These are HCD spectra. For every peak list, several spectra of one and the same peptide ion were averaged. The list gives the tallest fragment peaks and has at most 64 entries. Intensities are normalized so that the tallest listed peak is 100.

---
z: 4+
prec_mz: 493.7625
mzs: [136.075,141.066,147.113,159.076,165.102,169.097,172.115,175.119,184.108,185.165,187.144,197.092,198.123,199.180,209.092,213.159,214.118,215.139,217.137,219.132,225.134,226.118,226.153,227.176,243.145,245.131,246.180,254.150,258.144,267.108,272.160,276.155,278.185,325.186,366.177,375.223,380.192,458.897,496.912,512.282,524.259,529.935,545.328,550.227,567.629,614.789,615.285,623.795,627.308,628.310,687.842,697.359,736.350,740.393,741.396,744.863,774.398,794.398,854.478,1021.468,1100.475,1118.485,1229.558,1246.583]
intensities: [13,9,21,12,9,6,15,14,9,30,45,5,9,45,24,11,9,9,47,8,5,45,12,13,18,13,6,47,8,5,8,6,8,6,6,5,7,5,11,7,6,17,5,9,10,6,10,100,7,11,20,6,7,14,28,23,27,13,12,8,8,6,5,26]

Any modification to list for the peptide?
Yes. What should be reported: carbamidomethylation on C14.

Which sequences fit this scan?
* GTLIVNKPQSLRDC[Carbamidomethyl]NEK: very strong

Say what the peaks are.
141.066 b2-H2O, 147.113 y1, 159.076 b2, 254.150 b3-H2O, 258.144 y2-H2O, 267.108 y4-NH3^2+, 272.160 b3, 276.155 y2, 458.897 y11^3+, 496.912 y12^3+, 529.935 y13^3+, 550.227 y4, 567.629 y14^3+, 614.789 y10-H2O^2+, 615.285 y10-NH3^2+, 623.795 y10^2+, 687.842 y11^2+, 697.359 internal PQSLRD, 736.350 y12-NH3^2+, 744.863 y12^2+, 794.398 y13^2+, 1021.468 y8, 1229.558 y10-NH3, 1246.583 y10